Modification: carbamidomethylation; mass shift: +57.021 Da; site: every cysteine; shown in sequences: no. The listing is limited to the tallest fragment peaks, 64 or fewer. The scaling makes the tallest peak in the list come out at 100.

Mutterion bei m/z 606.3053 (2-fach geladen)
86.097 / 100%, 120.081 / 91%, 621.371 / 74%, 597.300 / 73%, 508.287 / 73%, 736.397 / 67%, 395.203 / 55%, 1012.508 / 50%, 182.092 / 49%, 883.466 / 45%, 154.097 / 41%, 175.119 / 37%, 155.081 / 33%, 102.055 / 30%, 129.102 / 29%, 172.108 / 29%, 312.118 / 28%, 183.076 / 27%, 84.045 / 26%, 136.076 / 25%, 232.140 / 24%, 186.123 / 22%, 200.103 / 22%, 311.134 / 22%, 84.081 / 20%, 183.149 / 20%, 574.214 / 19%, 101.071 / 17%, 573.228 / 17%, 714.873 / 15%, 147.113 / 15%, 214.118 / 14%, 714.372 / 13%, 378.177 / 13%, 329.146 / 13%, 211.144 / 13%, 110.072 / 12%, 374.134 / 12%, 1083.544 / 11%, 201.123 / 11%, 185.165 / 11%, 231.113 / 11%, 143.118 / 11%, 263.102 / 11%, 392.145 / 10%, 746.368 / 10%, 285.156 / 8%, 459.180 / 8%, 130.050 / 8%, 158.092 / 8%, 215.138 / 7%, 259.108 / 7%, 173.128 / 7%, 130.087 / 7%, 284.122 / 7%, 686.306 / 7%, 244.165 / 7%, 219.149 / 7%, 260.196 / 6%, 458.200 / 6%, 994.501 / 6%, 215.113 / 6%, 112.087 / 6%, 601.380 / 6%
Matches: {"QAEFDIIYGR": "firm"}
Modified residues: none
Elemental formula: C55H82N14O17
Calculated mass: 1210.5982 Da
Mass error: -1.8 ppm
Matched intensity: 74%
Cleavages seen: 9 of 9
Precursor neutral mass: 1210.596 Da
Stretches of unproven order: none
Ion assignments: 175.119 y1, 232.140 y2, 395.203 y3, 508.287 y4, 621.371 y5, 736.397 y6, 883.466 y7, 1012.508 y8, 1083.544 y9, 200.103 b2, 329.146 b3, 158.092 y1-NH3, 215.113 y2-NH3, 378.177 y3-NH3, 994.501 y8-H2O, 182.092 b2-H2O, 183.076 b2-NH3, 311.134 b3-H2O, 312.118 b3-NH3, 458.200 b4-H2O, 573.228 b5-H2O, 574.214 b5-NH3, 101.071 a1, 172.108 a2, 597.300 precursor-H2O^2+, 263.102 int. FD, 374.134 int. EFD-H2O, 392.145 int. EFD, 84.045 immonium E-H2O, 86.097 immonium L/I, 102.055 immonium E, 112.087 immonium R-NH3, 120.081 immonium F, 136.076 immonium Y

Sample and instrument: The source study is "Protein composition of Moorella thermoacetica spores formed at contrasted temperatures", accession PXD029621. Sample species: Moorella thermoacetica ATCC 39073. Experimental condition: strain: ATCC 39073; material: spores; treatment: sporulation at 55 °C; medium: meat liver agar; extract: total spore protein extract. Enzyme: trypsin. Spectra from Exactive Plus, fragmentation method HCD.